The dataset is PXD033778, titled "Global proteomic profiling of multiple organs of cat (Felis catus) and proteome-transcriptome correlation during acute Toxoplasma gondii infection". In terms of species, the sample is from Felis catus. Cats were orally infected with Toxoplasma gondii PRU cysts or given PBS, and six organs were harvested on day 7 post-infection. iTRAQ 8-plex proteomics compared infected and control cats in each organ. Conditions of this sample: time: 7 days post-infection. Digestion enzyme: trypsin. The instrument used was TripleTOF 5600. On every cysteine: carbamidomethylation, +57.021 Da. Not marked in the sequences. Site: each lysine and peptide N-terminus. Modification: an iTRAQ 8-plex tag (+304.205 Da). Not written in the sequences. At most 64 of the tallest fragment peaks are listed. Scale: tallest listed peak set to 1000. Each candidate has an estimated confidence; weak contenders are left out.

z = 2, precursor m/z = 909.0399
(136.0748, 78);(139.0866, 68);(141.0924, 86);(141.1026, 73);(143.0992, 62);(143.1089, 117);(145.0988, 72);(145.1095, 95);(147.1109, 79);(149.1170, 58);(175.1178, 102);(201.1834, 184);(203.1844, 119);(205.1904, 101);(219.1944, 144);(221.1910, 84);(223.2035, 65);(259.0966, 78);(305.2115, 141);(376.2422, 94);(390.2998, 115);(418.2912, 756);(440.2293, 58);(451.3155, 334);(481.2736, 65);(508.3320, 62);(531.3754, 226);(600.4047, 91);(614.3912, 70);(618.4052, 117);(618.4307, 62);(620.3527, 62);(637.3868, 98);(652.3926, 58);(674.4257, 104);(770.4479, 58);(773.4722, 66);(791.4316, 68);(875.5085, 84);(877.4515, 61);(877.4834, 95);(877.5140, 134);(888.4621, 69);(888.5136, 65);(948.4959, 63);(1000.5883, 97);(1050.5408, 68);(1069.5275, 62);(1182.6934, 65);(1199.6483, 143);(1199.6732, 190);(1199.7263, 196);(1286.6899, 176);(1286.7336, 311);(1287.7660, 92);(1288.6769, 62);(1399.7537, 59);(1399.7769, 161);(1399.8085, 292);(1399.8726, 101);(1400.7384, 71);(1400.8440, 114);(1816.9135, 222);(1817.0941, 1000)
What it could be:
1. LISPNLGVVFLNAR	good
Formula: C77[13C]7H141N22[15N]O21
Calculated mass: 1816.0878 Da
Cleavages seen: 6 of 13
From protein: Microtubule associated protein 1S (MAP1S, A0ABI8ASN9)
Position in protein: 328-341
Species: Felis catus
Precursor neutral mass: 1816.065 Da
Labelled peaks:
- y1, 175.1178
- intact tag, 305.2115
- a1, 390.2998
- b1, 418.2912
- internal PNLGV, 481.2736
- b2, 531.3754
- b3-H2O, 600.4047
- b3, 618.4052
- y5, 620.3527
- y8, 875.5085
- y11, 1199.6732
- y12, 1286.7336
- y13, 1399.8085
- precursor, 1817.0941